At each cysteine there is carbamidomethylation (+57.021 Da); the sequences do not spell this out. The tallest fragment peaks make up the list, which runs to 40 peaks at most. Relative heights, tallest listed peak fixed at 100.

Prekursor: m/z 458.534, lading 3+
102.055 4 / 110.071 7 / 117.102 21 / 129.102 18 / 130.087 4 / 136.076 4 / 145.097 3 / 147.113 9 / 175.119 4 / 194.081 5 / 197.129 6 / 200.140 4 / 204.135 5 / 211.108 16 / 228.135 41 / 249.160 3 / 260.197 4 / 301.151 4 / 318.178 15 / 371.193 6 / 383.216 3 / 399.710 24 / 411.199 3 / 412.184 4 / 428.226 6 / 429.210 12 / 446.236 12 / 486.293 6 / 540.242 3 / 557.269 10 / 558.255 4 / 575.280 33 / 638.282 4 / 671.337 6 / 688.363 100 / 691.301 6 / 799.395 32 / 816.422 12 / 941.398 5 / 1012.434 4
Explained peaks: no assignments
Hits: unassigned

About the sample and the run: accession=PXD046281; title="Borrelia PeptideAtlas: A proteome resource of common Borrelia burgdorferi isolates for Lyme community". The sample was obtained from Borreliella burgdorferi. The sample: run type: fraction series; strain: B31-5A4; extract: total proteome, high pH reversed-phase fractionation; fraction: fraction 5.